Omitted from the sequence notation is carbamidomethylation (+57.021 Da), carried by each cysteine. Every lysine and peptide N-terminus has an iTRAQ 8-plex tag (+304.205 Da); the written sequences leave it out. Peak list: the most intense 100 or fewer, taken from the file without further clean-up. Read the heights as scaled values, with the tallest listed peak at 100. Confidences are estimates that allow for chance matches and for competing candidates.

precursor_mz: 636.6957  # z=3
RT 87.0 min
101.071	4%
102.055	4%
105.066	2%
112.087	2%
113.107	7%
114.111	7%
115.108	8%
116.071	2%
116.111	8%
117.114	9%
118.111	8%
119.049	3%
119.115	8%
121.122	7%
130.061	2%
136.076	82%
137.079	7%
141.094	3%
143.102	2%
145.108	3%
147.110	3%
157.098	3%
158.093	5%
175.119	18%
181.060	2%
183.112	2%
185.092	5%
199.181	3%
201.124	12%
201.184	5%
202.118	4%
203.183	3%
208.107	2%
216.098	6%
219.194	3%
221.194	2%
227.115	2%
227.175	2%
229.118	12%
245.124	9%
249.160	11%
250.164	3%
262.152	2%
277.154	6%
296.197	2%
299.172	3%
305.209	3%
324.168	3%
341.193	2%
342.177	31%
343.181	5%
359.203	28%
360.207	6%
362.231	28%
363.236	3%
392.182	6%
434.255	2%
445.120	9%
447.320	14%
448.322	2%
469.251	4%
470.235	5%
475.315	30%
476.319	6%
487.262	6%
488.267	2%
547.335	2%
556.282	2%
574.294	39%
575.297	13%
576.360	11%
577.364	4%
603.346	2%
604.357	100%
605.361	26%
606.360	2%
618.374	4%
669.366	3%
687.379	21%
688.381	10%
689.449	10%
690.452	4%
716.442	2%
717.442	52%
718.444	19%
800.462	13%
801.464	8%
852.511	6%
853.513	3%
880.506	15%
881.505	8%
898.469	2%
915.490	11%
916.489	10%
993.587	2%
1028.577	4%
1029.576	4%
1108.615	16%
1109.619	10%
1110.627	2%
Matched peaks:
  604.357 b3
  136.076 imm Y
  717.442 b4
  574.294 y5
  342.177 y3-17
  475.315 b2
  359.203 y3
  362.231 b1
  605.361 b3 iso1
  687.379 y6
  718.444 b4 iso1
  175.119 y1
  1108.615 b7
  880.506 b5
  447.320 a2
  575.297 y5 iso1
  800.462 y7
  201.124 int(LS)
  229.118 int(LD)
  576.360 a3
  249.160 int(LY-28)
  915.490 y8
  688.381 y6 iso1
  916.489 y8 iso1
  689.449 a4
  1109.619 b7 iso1
  245.124 y2-17
  117.114 reporter ion
  118.111 reporter ion
  881.505 b5 iso1
  116.111 reporter ion
  801.464 y7 iso1
  119.115 reporter ion
  115.108 reporter ion
  114.111 reporter ion
  137.079 imm Y iso1
  121.122 reporter ion
  113.107 reporter ion
  487.262 y4
  852.511 a5
  392.182 int(YLD)
  360.207 y3 iso1
  476.319 b2 iso1
  216.098 int(SQ)
  277.154 int(LY)
  158.093 y1-17
  343.181 y3-17 iso1
  185.092 int(PS)
  470.235 y4-17
  577.364 a3 iso1
  1028.577 y9
  1029.576 y9 iso1
  102.055 imm E
  690.452 a4 iso1
  101.071 imm Q
  469.251 y4-18
  363.236 b1 iso1
  157.098 int(PS-28)
  305.209 cleaved tag
  250.164 int(LY-28) iso1
  199.181 int(LL-28)
  669.366 y6-18
  853.513 a5 iso1
  112.087 imm R-17
  448.322 a2 iso1
  556.282 y5-18
  993.587 b6
  183.112 int(LS-18)
  341.193 y3-18
  488.267 y4 iso1
  227.175 int(LL)
  262.152 y2
  898.469 y8-17
  1110.627 b7 iso2
  606.360 b3 iso2
Candidate peptides:
#1 GLELYLDLLSQPSR (prob. 99%)
Calculated mass: 1907.0671 Da
Precursor mass error: -0.9 ppm
Matched intensity: 92%
Bond coverage: 13 of 13
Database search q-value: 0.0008
Measured neutral mass: 1907.065 Da
Order not fixed by the main ion series: none

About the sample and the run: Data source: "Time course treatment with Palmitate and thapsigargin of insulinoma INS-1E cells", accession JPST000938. Sample species: Rattus rattus. Sample details: material: INS-1E insulinoma cells; strain: INS-1E. Digestion protease: trypsin. Fragment spectra were generated by HCD and measured on LTQ Orbitrap Velos.